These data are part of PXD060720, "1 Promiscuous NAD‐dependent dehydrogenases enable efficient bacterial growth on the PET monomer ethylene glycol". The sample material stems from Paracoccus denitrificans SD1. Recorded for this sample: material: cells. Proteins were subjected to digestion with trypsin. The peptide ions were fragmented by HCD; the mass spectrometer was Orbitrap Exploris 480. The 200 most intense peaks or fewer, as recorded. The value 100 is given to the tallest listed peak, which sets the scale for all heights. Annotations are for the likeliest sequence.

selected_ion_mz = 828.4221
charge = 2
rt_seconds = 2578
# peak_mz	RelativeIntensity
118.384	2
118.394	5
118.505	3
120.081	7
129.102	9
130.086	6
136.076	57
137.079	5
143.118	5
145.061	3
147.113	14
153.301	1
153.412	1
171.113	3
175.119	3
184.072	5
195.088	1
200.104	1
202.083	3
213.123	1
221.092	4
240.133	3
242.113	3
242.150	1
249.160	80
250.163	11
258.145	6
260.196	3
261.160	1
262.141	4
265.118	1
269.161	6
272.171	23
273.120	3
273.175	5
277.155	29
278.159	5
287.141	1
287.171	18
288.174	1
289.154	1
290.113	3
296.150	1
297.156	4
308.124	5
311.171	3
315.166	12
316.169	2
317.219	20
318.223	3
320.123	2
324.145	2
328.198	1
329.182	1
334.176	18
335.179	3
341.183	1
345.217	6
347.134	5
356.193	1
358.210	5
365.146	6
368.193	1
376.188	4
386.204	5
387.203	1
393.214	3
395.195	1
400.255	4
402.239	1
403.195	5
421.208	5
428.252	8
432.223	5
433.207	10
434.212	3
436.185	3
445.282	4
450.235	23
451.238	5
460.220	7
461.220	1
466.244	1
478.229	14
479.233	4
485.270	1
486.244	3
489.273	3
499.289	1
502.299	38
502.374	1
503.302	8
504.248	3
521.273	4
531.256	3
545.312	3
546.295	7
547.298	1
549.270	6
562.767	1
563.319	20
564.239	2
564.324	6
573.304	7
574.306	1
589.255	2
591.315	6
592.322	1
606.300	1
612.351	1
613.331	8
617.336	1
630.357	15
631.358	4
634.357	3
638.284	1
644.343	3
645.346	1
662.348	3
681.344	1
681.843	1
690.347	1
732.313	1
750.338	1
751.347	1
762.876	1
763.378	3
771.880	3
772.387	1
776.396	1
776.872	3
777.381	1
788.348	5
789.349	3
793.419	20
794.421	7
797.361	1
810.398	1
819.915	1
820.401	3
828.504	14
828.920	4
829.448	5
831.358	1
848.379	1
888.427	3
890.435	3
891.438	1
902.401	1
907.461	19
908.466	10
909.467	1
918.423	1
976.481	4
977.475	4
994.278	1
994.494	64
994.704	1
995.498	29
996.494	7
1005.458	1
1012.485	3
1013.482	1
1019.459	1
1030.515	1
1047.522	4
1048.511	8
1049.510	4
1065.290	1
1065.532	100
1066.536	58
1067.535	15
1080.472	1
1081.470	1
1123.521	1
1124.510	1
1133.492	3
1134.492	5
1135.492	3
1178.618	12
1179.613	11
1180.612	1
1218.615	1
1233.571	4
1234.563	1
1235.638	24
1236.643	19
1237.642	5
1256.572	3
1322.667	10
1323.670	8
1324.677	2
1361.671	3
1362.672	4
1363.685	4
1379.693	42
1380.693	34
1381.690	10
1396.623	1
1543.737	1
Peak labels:
147.113  y1
260.196  y2
317.219  y3
445.282  y4
502.299  y5
630.357  y6
793.419  y7
907.461  y8
994.494  y9
1065.532  y10
1178.618  y11
1235.638  y12
1322.667  y13
1379.693  y14
690.347  y14++
771.880  y15++
277.155  b2
334.176  b3
421.208  b4
478.229  b5
591.315  b6
662.348  b7
129.102  y1-H2O
130.086  y1-NH3
428.252  y4-NH3
485.270  y5-NH3
613.331  y6-NH3
776.396  y7-NH3
890.435  y8-NH3
976.481  y9-H2O
977.475  y9-NH3
1047.522  y10-H2O
1048.511  y10-NH3
1218.615  y12-NH3
1361.671  y14-H2O
1362.672  y14-NH3
681.344  y14-H2O++
762.876  y15-H2O++
403.195  b4-H2O
460.220  b5-H2O
573.304  b6-H2O
644.343  b7-H2O
249.160  a2
393.214  a4
450.235  a5
563.319  a6
634.357  a7
819.915  parent-NH3++
143.118  internal-GI-CO
145.061  internal-GS
171.113  internal-GI
184.072  internal-SN-H2O
202.083  internal-SN
221.092  internal-YG
240.133  internal-SGI-H2O
242.150  internal-GIA
258.145  internal-SGI
273.120  internal-ASN
290.113  internal-YGS-H2O
308.124  internal-YGS
315.166  internal-GSGI
329.182  internal-SGIA
347.134  internal-SNY-H2O
356.193  internal-GQGL
365.146  internal-SNY
386.204  internal-IASN
436.185  internal-ASNY
136.076  immonium Y
137.079  immonium Y 13C
250.163  a2 13C
278.159  b2 13C
316.169  internal-GSGI 13C
318.223  y3 13C
335.179  b3 13C
387.203  internal-IASN 13C
451.238  a5 13C
461.220  b5-H2O 13C
479.233  b5 13C
503.302  y5 13C
564.324  a6 13C
574.306  b6-H2O 13C
592.322  b6 13C
631.358  y6 13C
645.346  b7-H2O 13C
681.843  y14-H2O++ 13C
772.387  y15++ 13C
794.421  y7 13C
891.438  y8-NH3 13C
908.466  y8 13C
909.467  y8 13C2
995.498  y9 13C
996.494  y9 13C2
1049.510  y10-NH3 13C
1066.536  y10 13C
1067.535  y10 13C2
1179.613  y11 13C
1180.612  y11 13C2
1236.643  y12 13C
1237.642  y12 13C2
1323.670  y13 13C
1324.677  y13 13C2
1363.685  y14-NH3 13C
1380.693  y14 13C
1381.690  y14 13C2
Putative peptide: LYGSGIASNYQGQGLK, 0.99
Modified residues: none
Elemental formula: C73H114N20O24
Calculated monoisotopic mass: 1654.8315 Da
Protein match: 2-deoxycytidine 5-triphosphate deaminase (Pden_1865, A1B368)
Protein positions: 340-355